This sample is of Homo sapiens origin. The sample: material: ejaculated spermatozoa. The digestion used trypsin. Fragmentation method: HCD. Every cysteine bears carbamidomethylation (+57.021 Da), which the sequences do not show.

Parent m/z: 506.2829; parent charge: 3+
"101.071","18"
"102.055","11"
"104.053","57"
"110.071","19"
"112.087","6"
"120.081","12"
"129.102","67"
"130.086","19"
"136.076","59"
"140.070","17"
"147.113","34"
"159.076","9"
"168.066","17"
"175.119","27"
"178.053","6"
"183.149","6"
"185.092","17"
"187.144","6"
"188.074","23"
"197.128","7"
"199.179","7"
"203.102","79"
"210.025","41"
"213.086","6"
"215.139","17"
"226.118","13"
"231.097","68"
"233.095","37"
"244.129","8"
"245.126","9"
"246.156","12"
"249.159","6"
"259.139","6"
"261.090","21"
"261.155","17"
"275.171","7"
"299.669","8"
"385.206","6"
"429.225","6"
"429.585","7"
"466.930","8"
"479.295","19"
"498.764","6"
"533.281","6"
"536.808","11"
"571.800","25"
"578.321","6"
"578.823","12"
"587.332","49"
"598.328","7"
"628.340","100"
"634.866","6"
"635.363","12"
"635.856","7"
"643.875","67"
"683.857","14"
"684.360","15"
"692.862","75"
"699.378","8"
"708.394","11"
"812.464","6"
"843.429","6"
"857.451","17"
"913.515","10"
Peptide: TEITDKLRGEINK - 0.99
Modified residues: none | Chemical formula: C64H113N19O23 | Monoisotopic mass: 1515.8257 Da | Mass error: +0.8 ppm | Species: Homo sapiens | Precursor neutral mass: 1515.827 Da | Order taken from the database: K6-I11
Fragment assignments:
a2+ 203.102
b2+ 231.097
y11++ 643.875
y1-H2O+ 129.102
y10++ 587.332
y1+ 147.113
y1-NH3+ 130.086
y8++ 479.295
y2+ 261.155
y11-NH3++ 635.363
y10-NH3++ 578.823
y9++ 536.808
y12++ 708.394
imm. E 102.055
y2-NH3+ 244.129
y6-NH3+ 699.378
y11+++ 429.585
b2-H2O+ 213.086
imm. R-NH3 112.087
y10-H2O++ 578.321
y7-NH3+ 812.464
y11-H2O++ 634.866